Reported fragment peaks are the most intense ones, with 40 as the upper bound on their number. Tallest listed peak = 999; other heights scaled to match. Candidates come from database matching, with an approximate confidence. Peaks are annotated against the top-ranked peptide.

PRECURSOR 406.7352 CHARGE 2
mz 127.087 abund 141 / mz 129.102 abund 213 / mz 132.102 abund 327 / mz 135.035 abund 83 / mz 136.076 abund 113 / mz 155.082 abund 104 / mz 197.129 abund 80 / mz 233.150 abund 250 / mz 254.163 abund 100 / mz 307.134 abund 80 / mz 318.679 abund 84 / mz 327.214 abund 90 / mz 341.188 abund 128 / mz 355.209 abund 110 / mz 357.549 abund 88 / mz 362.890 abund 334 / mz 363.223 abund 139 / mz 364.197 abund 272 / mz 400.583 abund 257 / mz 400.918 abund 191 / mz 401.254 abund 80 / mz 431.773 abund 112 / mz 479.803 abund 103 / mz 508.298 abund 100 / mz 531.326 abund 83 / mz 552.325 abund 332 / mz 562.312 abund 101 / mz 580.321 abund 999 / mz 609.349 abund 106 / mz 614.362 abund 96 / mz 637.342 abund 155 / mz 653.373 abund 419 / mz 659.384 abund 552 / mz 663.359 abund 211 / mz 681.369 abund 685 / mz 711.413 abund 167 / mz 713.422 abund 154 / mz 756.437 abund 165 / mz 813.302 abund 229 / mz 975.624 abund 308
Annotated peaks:
132.102: y1
233.150: y2
614.362: y6
711.413: y7
355.209: b3
580.321: b6
681.369: b7
341.188: b7++
562.312: b6-H2O
663.359: b7-H2O
327.214: a3
552.325: a6
653.373: a7
Top hit: TPRPGATL
How sure: near certain, 99%
Precursor mass error: +0.8 ppm
Matched intensity: 47%
Bonds covered: 5 of 7
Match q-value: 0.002
Observed mass: 811.456 Da

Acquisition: organism=Homo sapiens. Recorded for this sample: material: primary tumor tissue (colon); clinical group: colorectal adenocarcinoma; extract: HLA class I peptides (W6/32 immunoprecipitation). There was no protease digestion in this experiment. The mass spectrometer was Orbitrap Ascend.